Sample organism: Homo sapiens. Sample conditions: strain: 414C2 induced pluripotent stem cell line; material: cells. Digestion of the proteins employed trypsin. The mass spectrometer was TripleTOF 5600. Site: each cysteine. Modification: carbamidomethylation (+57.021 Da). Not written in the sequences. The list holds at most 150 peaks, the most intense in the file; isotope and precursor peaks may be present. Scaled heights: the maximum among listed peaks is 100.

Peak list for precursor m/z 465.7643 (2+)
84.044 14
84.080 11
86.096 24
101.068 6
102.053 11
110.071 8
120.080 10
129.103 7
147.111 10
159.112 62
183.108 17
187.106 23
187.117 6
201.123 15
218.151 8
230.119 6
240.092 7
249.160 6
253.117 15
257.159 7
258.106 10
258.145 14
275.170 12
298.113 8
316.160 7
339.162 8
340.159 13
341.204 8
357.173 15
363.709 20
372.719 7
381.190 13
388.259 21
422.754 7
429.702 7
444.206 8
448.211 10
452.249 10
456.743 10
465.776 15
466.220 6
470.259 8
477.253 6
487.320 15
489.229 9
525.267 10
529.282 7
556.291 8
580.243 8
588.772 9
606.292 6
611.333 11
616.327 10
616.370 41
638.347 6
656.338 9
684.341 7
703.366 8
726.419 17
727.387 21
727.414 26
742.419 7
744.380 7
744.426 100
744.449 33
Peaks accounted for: 147.111 = y1+; 275.170 = y2+; 388.259 = y3+; 487.320 = y4+; 616.370 = y5+; 744.426 = y6+; 372.719 = y6++; 187.106 = b2+; 444.206 = b4+; 129.103 = y1-H2O+; 257.159 = y2-H2O+; 258.145 = y2-NH3+; 726.419 = y6-H2O+; 727.387 = y6-NH3+; 363.709 = y6-H2O++; 525.267 = b5-H2O+; 638.347 = b6-H2O+; 159.112 = a2+; 258.106 = int QE; 339.162 = int VQE-H2O; 357.173 = int VQE; 470.259 = int QEVL; 84.044 = immonium E-H2O; 84.080 = immonium K-NH3; 86.096 = immonium L/I; 102.053 = immonium E
Possible sequences:
1. SVQEVLQK - very strong, 99%
Monoisotopic mass: 929.5182 Da | Error: -4.5 ppm | Explained intensity: 56% | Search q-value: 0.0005 | Species: Homo sapiens | Precursor neutral mass: 929.514 Da | Stretches of unproven order: S1-V2